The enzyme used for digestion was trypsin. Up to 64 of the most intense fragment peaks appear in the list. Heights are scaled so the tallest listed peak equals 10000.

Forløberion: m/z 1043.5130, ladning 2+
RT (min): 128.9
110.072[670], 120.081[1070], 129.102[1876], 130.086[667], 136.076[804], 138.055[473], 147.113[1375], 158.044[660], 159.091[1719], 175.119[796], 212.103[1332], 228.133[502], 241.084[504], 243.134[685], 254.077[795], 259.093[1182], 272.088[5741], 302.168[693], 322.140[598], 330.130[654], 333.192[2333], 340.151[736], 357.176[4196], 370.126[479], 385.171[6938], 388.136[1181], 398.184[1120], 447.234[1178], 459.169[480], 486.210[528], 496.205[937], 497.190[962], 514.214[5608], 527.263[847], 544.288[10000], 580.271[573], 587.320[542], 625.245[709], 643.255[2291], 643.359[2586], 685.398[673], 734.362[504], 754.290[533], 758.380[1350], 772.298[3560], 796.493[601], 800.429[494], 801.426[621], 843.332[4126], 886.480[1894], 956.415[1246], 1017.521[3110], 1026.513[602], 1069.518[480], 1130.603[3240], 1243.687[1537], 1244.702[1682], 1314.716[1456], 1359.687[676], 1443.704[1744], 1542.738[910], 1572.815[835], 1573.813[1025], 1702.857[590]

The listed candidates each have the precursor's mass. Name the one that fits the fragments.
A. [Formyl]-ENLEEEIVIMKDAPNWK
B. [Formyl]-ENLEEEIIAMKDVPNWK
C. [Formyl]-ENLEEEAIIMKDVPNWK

The peptide is [Formyl]-ENLEEEAIIMKDVPNWK (C). Matches among the b and y ions: 13 for A, 18 for B and 22 for C.

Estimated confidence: 90%
Annotated peaks:
129.102 y1-H2O
130.086 y1-NH3
147.113 y1
158.044 b1
159.091 immonium W
212.103 internal-PN
228.133 internal-NL
241.084 internal-EE-H2O
243.134 internal-LE
254.077 b2-H2O
259.093 internal-EE
272.088 b2
330.130 internal-EEA
333.192 y2
357.176 a3
370.126 internal-EEE-H2O
385.171 b3
388.136 internal-EEE
398.184 internal-PNW
447.234 y3
459.169 internal-EEEA
496.205 b4-H2O
497.190 b4-NH3
514.214 b4
527.263 y4-NH3
544.288 y4
625.245 b5-H2O
643.255 b5
643.359 y5
754.290 b6-H2O
758.380 y6
772.298 b6
843.332 b7
886.480 y7
956.415 b8
1017.521 y8
1069.518 b9
1130.603 y9
1243.687 y10
1314.716 y11
1542.738 b13
1572.815 y13
1573.813 y13 isotope